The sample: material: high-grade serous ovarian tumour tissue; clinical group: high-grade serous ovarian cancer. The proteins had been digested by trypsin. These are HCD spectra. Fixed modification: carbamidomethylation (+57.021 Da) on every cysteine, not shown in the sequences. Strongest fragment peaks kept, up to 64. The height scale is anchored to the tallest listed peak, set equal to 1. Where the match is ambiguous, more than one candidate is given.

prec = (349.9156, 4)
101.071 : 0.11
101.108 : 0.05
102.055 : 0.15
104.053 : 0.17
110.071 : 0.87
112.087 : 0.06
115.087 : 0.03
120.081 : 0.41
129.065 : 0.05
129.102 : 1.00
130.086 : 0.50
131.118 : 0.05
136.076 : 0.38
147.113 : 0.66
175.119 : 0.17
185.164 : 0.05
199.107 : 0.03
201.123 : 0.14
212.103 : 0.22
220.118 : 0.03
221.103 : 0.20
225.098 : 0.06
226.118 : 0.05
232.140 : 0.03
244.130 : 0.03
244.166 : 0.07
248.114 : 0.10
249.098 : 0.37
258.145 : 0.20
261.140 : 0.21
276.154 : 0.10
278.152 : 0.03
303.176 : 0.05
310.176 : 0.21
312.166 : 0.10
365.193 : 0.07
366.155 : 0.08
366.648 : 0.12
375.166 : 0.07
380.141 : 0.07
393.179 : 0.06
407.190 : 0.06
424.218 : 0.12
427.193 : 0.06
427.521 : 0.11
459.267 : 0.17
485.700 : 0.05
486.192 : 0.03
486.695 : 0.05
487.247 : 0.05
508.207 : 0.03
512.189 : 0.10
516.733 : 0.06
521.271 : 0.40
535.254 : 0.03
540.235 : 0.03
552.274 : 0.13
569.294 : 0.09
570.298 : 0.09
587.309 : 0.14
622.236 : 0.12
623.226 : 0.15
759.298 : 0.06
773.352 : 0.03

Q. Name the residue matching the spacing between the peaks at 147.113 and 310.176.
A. Spacing 163.063 -> tyrosine (Y), residue mass 163.063.

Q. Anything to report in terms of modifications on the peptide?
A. No reportable modification.

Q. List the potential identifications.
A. VQHMQDHPNYK, probability 0.99

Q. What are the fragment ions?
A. 101.071 = immonium Q; 101.108 = immonium K; 104.053 = immonium M; 110.071 = immonium H; 129.102 = y1-H2O; 130.086 = y1-NH3; 136.076 = immonium Y; 147.113 = y1; 261.140 = y4^2; 310.176 = y2; 365.193 = b3; 375.166 = int(PNY); 407.190 = y3-NH3; 424.218 = y3; 512.189 = int(HMQD); 516.733 = y8^2; 521.271 = y4; 773.352 = y6

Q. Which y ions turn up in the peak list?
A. y1, y2, y3, y4, y6 and y8.

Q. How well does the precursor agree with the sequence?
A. The calculated m/z is 349.9161, so the error is -1.5 ppm.